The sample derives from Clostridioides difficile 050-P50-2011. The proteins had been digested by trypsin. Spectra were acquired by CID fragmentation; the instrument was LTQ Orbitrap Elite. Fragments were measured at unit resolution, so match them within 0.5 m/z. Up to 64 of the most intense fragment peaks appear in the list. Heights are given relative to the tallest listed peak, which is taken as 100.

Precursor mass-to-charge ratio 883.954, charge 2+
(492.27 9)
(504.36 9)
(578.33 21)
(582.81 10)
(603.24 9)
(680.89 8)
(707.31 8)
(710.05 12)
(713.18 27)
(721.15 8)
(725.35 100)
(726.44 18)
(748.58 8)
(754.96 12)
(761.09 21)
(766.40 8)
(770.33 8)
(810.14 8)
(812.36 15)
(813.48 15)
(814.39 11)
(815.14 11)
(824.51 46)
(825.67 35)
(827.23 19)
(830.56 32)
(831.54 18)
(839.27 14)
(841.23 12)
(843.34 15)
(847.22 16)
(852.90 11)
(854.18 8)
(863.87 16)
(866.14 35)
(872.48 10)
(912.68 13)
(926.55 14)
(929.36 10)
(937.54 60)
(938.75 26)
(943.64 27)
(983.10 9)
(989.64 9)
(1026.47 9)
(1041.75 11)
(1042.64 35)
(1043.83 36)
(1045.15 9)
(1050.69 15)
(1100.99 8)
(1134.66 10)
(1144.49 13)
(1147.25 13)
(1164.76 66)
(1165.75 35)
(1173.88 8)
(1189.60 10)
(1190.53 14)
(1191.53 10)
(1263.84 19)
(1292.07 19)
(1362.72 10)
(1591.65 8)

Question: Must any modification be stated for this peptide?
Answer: Yes (oxidation on M4).

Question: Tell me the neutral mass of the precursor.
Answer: Evaluating 2 × (m/z − 1.00728) gives 1765.893 Da.

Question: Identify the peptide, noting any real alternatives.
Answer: IDQM(ox)VNILVFSTDQK
Confidence: confident

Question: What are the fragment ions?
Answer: 504.36 = b_4, 578.33 = y_5, 582.81 = y_10(2+), 603.24 = b_5, 725.35 = y_6, 726.44 = y_6 isotope, 770.33 = y_13(2+), 812.36 = b_7-H2O, 824.51 = y_7, 830.56 = b_7, 831.54 = b_7 isotope, 926.55 = b_8-NH3, 937.54 = y_8, 943.64 = b_8, 1042.64 = b_9, 1050.69 = y_9, 1164.76 = y_10, 1165.75 = y_10 isotope, 1189.60 = b_10, 1263.84 = y_11

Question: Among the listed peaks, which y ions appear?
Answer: y5, y6, y7, y8, y9, y10, y11 and y13.